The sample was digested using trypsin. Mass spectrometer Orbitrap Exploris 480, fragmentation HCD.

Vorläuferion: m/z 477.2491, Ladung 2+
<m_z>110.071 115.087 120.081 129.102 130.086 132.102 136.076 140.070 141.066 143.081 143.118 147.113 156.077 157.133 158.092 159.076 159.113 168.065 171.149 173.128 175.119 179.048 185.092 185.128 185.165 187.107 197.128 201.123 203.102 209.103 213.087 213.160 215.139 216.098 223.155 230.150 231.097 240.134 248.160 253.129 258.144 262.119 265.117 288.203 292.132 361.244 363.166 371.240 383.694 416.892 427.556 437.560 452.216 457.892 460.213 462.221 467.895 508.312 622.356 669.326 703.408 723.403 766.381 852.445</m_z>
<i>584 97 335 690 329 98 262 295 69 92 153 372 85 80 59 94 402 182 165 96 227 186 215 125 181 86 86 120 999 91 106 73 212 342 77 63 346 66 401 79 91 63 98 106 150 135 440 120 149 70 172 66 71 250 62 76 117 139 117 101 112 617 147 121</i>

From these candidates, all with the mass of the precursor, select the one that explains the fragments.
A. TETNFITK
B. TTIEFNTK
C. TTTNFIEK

Answer: A (TETNFITK).

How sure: 99%
Interpreted peaks:
120.08,immonium F
129.10,y1-H2O+
130.09,y1-NH3+
147.11,y1+
203.10,a2+
213.09,b2-H2O+
230.15,y2-H2O+
231.10,b2+
248.16,y2+
361.24,y3+
363.17,int. TNF
508.31,y4+
622.36,y5+
723.40,y6+
852.45,y7+